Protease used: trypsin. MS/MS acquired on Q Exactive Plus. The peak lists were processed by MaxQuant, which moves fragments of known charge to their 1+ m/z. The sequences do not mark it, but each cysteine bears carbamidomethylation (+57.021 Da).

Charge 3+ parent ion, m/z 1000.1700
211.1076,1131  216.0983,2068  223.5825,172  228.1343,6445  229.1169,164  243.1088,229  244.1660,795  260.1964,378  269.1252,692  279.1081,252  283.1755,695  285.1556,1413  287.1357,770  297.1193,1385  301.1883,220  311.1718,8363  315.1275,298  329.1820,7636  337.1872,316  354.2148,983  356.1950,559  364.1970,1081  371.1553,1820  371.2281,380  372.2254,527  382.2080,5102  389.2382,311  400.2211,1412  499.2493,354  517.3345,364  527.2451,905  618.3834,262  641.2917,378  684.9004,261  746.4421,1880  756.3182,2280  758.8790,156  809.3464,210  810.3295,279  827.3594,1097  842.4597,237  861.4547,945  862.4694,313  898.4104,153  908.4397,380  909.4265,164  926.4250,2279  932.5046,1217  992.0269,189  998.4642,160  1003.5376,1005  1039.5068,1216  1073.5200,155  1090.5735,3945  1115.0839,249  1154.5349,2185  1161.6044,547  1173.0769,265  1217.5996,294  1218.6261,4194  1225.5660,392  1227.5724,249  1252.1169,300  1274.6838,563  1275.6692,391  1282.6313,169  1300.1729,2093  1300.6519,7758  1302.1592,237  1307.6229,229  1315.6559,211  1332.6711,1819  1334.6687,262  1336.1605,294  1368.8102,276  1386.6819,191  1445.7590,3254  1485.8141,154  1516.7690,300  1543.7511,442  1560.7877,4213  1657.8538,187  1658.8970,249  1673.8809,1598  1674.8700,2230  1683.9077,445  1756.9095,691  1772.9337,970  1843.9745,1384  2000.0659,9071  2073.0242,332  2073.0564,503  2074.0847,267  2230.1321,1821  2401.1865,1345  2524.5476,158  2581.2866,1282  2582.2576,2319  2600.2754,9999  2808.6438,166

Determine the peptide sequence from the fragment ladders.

Given a precursor m/z of 1000.1700 and a charge of 3+, the neutral mass equals 2997.488 Da.

For the y series, read from the C-terminus and start from water plus a proton (19.018):
y2 260.1964: +241.1786 = a gap (could be K + L/I, in either order)
y3 389.2382: +129.0418 = E
y4 517.3345: +128.0963 = K
y5 618.3834: +101.0489 = T
y6 746.4421: +128.0587 = Q
y7 861.4547: +115.0126 = D
y8 932.5046: +71.0499 = A
y9 1003.5376: +71.0330 = A
y10 1090.5735: +87.0359 = S
y11 1161.6044: +71.0309 = A
y12 1218.6261: +57.0217 = G
y13 1332.6711: +114.0450 = N
y14 1445.7590: +113.0879 = L/I
y15 1560.7877: +115.0287 = D
y16 1673.8809: +113.0932 = L/I
y17 1772.9337: +99.0528 = V
y18 1843.9745: +71.0408 = A
y20 2073.0564: +229.0819 = a gap (could be D + N, in either order)
y(n) 2401.1865: +328.1301 = residues not identified by this step
Last y ion to whole peptide (MH+): 597.31 = residues not identified by this step

b ladder from the N-terminus, baseline proton = 1.007:
b2 228.1343: +227.1270 = a gap (could be A + R, or L/I + N, or Q + V, in either order)
b3 329.1820: +101.0477 = T
b4 400.2211: +71.0391 = A

The complement of y 2401.1865 lies 198.10 from b 400.2211: a gap (could be P + T, in either order)

These singly charged ions give only part of the sequence: <227.1270>TA<198.10><328.1301><229.0819>AVLDLNGASAADQTKE<241.1786>. L is written for L/I.

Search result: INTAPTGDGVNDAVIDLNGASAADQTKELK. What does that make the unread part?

227.1270 = IN (calculated 227.127)
198.10 = PT (calculated 198.100)
328.1301 = GDGV (calculated 328.138)
229.0819 = ND (calculated 229.070)
241.1786 = LK (calculated 241.179)
Whole peptide: calculated 2997.489 Da, measured 2997.488.

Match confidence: 0.99
Labelled peaks: 260.1964 (y2+); 389.2382 (y3+); 517.3345 (y4+); 618.3834 (y5+); 746.4421 (y6+); 861.4547 (y7+); 932.5046 (y8+); 1003.5376 (y9+); 1090.5735 (y10+); 1161.6044 (y11+); 1218.6261 (y12+); 1332.6711 (y13+); 1445.7590 (y14+); 1560.7877 (y15+); 1673.8809 (y16+); 1772.9337 (y17+); 1843.9745 (y18+); 2073.0564 (y20+); 1115.0839 (y22++); 2401.1865 (y24+); 228.1343 (b2+); 329.1820 (b3+); 400.2211 (b4+); 371.2281 (y3-H2O+); 1315.6559 (y13-NH3+); 1543.7511 (y15-NH3+); 2581.2866 (y26-H2O+); 2582.2576 (y26-NH3+); 211.1076 (b2-NH3+); 311.1718 (b3-H2O+); 382.2080 (b4-H2O+); 908.4397 (b10-H2O+); 909.4265 (b10-NH3+); 1307.6229 (b14-H2O+); 301.1883 (a3+); 372.2254 (a4+); 216.0983 (int(NT)); 229.1169 (int(ID)); 243.1088 (int(NGA)); 269.1252 (int(NTA-H2O)); 285.1556 (int(LNG)); 287.1357 (int(NTA)); 315.1275 (int(ADQ)); 356.1950 (int(LNGA)); 371.1553 (int(PTGD)); 527.2451 (int(PTGDGV)); 1674.8700 (y16+ isotope)